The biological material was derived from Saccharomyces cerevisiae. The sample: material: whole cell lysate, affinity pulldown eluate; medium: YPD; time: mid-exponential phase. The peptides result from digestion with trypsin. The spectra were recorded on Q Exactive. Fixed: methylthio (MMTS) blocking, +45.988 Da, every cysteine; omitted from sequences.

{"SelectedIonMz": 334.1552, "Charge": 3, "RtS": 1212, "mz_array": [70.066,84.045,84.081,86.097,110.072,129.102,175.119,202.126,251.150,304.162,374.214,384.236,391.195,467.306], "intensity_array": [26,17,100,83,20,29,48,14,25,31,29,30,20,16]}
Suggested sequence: LHPM[Oxidation]DSER (confidence 0.99)
Modified residues: oxidation on M4
Monoisotopic mass: 999.4444 Da
Matched intensity: 55%
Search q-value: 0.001
Protein match: DNA mismatch repair protein MSH2 (MSH2, P25847)
Precursor neutral mass: 999.444 Da
Order taken from the database: L1-H2, P3-D5
Ion assignments: 70.066 [imm(P)]; 84.045 [imm(E-H2O)]; 86.097 [imm(L/I)]; 110.072 [imm(H)]; 175.119 [y1]; 251.150 [b2]; 304.162 [y2]; 391.195 [y3]